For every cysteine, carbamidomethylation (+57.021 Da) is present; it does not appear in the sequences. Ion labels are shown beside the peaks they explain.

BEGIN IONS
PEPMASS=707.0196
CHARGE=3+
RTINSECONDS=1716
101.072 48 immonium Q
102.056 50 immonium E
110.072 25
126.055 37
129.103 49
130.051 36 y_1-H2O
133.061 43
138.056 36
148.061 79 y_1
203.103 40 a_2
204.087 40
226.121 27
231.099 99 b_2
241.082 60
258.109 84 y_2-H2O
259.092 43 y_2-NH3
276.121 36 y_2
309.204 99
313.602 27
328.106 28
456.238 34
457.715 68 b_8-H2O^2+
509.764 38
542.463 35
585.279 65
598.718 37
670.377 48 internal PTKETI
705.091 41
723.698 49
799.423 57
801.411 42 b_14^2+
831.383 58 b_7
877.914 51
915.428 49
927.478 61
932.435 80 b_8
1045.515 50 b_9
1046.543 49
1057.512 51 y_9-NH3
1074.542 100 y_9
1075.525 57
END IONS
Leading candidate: TETQEKNTLPTKETIEQE, probability 0.90
Formula: C88H147N23O37
Monoisotopic mass: 2118.0328 Da
Mass error: +2.0 ppm
Explained intensity: 48%
Taxon: Homo sapiens
Precursor neutral mass: 2118.037 Da

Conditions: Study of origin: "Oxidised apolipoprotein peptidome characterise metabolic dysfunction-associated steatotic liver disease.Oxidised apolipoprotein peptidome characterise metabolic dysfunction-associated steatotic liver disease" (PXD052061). Sampled organism(s): Homo sapiens. Serum from patients with biopsy-confirmed metabolic dysfunction-associated steatotic liver disease (MASLD) and matched healthy controls was profiled by untargeted low molecular weight proteomics and peptidomics. The goal was to find circulating peptides, especially oxidised apolipoprotein fragments, that distinguish MASLD from controls and relate to disease stage and metabolic features. Conditions of this sample: material: serum. Digestion enzyme: none used. Which instrument? Q Exactive.